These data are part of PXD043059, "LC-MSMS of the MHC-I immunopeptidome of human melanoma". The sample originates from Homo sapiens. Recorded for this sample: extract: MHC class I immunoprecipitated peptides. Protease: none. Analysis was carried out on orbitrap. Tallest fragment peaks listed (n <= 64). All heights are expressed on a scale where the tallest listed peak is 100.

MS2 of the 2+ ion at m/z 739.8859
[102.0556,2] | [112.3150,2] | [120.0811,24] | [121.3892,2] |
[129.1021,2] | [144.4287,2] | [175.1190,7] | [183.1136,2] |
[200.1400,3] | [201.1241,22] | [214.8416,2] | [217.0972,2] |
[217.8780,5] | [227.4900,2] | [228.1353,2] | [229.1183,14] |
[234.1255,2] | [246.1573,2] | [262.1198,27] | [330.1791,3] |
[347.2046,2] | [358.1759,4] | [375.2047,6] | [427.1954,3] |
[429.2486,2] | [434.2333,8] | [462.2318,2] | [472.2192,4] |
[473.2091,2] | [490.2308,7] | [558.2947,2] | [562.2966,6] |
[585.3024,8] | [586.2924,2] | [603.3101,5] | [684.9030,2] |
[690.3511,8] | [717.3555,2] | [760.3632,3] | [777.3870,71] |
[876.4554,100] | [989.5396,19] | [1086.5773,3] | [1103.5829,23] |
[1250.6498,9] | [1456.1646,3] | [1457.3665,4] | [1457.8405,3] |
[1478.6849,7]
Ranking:
#1 EVFNIVSQQSTAR | 99%
Modifications: none | Molecular formula: C63H103N19O22 | Monoisotopic mass: 1477.7525 Da | Explained intensity: 88% | Precursor neutral mass: 1477.757 Da
Explained peaks:
102.0556,a1
120.0811,immonium F
175.1190,y1
200.1400,int(NI-CO)
201.1241,a2
228.1353,int(NI)
229.1183,b2
234.1255,int(FN-CO)
246.1573,y2
262.1198,int(FN)
330.1791,y3-NH3
347.2046,y3
358.1759,b3-H2O
375.2047,int(FNI)
434.2333,y4
472.2192,b4-H2O
473.2091,b4-NH3
490.2308,b4
562.2966,y5
585.3024,b5-H2O
586.2924,b5-NH3
603.3101,b5
690.3511,y6
760.3632,y7-NH3
777.3870,y7
876.4554,y8
989.5396,y9
1103.5829,y10
1250.6498,y11